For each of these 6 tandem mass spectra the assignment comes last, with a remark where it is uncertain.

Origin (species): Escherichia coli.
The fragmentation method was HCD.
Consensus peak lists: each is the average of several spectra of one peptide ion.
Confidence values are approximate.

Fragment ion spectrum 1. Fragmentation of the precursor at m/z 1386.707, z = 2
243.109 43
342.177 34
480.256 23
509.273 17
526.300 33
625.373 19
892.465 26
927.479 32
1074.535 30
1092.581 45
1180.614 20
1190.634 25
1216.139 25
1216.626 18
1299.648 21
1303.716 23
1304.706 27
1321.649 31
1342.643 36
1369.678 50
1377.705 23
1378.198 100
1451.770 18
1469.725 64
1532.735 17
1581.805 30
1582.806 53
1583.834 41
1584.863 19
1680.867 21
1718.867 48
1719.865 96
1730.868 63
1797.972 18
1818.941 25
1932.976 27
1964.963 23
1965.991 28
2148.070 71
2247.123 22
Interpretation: NQVALVSQNVHLFN(+0.98)DTVANNIAYAR [good, 95%]
Residues whose order the peaks leave open: N1-Q2, S7-Q8, F13-D15, T16-V17, A18-I21, A22-A24
What each peak is:
1378.198,parent-NH3^2+
1719.865,y15
2148.070,y19
1469.725,y13
1582.806,y14
1092.581,y10
243.109,b2
1583.834,y14 iso1
342.177,b3
526.300,b5
1074.535,y19^2+
1304.706,b12 iso1
1932.976,y17
892.465,y8
1216.139,y22^2+
1190.634,b11
1818.941,y16
1377.705,parent-H2O^2+
480.256,y4
1303.716,b12
2247.123,y20
1299.648,b24^2+
1680.867,b15
1180.614,y21^2+
1584.863,y14 iso2
625.373,b6
1216.626,y22^2+ iso1
509.273,b5-NH3

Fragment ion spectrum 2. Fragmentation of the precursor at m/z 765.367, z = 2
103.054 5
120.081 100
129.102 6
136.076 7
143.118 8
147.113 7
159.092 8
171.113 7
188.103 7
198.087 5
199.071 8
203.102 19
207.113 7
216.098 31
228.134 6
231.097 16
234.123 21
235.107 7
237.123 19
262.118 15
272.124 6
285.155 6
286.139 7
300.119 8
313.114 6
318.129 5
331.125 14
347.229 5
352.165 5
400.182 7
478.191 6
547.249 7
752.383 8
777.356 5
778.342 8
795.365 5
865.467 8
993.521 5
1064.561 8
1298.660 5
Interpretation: NTDFFGLVDGLNFA [good, 90%]
Residues whose order the peaks leave open: N1-T2, F5-L7, V8-N12, F13-A14
What each peak is:
120.081,immonium F
216.098,b2
234.123,int NF-CO
237.123,y2
262.118,int NF
331.125,b3
199.071,b2-NH3
778.342,b7-NH3
143.118,int GL-CO
171.113,int GL
286.139,int DGL
188.103,a2
400.182,int DGLN
228.134,int LN
313.114,b3-H2O
478.191,b4
285.155,int GLN
272.124,int VDG
795.365,b7
198.087,b2-H2O
777.356,b7-H2O
352.165,int FFG

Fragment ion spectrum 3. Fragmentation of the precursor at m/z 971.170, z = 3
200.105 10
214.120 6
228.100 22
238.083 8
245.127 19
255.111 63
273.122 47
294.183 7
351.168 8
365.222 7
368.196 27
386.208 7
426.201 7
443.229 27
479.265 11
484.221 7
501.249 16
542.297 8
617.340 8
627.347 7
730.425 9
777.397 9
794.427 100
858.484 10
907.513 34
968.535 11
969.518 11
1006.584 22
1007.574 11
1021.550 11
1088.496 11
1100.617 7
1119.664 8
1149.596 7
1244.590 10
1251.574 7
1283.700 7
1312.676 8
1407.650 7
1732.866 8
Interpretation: N(+0.98)VLELAQQQGLQIYYQYQLQNLSR [fair, 80%]
What each peak is:
245.127,y2-NH3
1021.550,y8
858.484,y7
730.425,y6
1312.676,y10
617.340,y5

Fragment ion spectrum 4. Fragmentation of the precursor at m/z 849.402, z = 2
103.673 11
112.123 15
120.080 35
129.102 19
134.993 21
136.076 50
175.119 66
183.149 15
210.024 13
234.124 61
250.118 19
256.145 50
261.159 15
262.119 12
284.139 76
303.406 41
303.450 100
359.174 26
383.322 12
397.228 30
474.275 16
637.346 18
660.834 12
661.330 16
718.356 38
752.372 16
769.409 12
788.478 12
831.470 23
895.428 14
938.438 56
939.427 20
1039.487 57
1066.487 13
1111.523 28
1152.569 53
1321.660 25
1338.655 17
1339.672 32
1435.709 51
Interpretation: N(+0.98)FPWLTGEDYWLR [firm, 99%]
Residues whose order the peaks leave open: N1-F2, G7-E8, Y10-L12
What each peak is:
284.139,int PW
175.119,y1
1039.487,y8
938.438,y7
1152.569,y9
1435.709,y11
136.076,immonium Y
256.145,int PW-CO
718.356,y11^2+
120.080,immonium F
397.228,int PWL
939.427,y7 iso1
637.346,y4
1338.655,y10
752.372,y5

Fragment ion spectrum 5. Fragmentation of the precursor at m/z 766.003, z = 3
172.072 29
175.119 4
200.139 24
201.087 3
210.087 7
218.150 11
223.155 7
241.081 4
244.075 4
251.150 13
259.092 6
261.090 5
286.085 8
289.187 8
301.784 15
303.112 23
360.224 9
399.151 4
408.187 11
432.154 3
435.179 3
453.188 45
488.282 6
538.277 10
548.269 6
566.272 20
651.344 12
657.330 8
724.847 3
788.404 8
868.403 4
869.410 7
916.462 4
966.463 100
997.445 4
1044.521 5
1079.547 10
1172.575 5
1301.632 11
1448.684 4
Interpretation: NGMEESAEFEQQQHYQAAAK [firm, 99%]
Residues whose order the peaks leave open: N1-G2, S6-E8, A19-K20
What each peak is:
172.072,b2
200.139,y2-H2O
303.112,b3
651.344,y6
218.150,y2
1301.632,y11
360.224,y4
286.085,b3-NH3
788.404,y7
289.187,y3
488.282,y5
1172.575,y10
1044.521,y9
916.462,y8
868.403,y15^2+
1448.684,y12
997.445,y17^2+
432.154,b4
724.847,y12^2+

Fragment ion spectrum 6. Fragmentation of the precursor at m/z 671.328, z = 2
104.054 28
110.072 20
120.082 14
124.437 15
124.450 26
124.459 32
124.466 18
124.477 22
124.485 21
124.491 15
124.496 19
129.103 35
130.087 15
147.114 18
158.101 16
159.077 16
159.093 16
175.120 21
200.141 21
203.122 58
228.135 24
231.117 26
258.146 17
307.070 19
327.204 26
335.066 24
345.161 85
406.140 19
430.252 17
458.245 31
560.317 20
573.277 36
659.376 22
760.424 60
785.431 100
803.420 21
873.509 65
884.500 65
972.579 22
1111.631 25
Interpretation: MS(+79.97)AVLTAEQALK [good, 90%]
Residues whose order the peaks leave open: M1-A3, A7-L11
What each peak is:
873.509,y8
760.424,y7
129.103,y1-H2O
104.054,immonium M
972.579,y9
659.376,y6
147.114,y1
130.087,y1-NH3